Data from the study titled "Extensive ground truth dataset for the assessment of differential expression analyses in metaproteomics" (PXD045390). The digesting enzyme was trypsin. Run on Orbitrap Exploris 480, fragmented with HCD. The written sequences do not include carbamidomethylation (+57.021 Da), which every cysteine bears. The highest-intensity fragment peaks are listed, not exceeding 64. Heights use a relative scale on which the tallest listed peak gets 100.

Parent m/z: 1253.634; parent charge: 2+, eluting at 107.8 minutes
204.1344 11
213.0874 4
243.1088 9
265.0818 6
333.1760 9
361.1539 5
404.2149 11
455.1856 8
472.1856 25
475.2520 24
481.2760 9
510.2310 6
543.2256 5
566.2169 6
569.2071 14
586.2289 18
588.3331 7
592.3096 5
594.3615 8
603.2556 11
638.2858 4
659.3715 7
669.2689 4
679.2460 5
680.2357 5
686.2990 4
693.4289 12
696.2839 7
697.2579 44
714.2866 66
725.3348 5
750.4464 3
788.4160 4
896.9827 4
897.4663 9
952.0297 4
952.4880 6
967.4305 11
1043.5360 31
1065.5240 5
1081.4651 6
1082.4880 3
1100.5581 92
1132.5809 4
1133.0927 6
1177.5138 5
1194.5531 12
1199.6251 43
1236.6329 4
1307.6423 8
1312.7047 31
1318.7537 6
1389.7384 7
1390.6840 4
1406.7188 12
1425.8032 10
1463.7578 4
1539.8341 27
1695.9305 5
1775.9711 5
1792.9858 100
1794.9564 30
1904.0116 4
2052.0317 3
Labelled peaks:
204.1344  y2+
333.1760  y3+
404.2149  y4+
475.2520  y5+
588.3331  y6+
659.3715  y7+
788.4160  y8+
1043.5360  y11+
1100.5581  y12+
1199.6251  y13+
1312.7047  y14+
1425.8032  y15+
1539.8341  y16+
1695.9305  y18+
1792.9858  y19+
896.9827  y19++
1132.5809  y23++
243.1088  b3+
455.1856  b5+
586.2289  b6+
714.2866  b7+
967.4305  b10+
1081.4651  b11+
1194.5531  b12+
1307.6423  b13+
1406.7188  b14+
1775.9711  y19-NH3+
1904.0116  y20-NH3+
952.0297  y20-H2O++
569.2071  b6-NH3+
696.2839  b7-H2O+
697.2579  b7-NH3+
213.0874  int PD
472.1856  int PDMQ
481.2760  int PGVNI
594.3615  int PGVNII
1133.0927  y23++ isotope
Peptide candidates:
- AGNPDMQPGVNIIVGPGTEAIAAEGK, probability 99%
Mods: none | Bond coverage: 18 of 25 | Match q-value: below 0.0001 | Neutral mass: 2505.253 Da | Order not shown by the fragments: A1-N3, P4-D5, G9-V10, P16-T18, G25-K26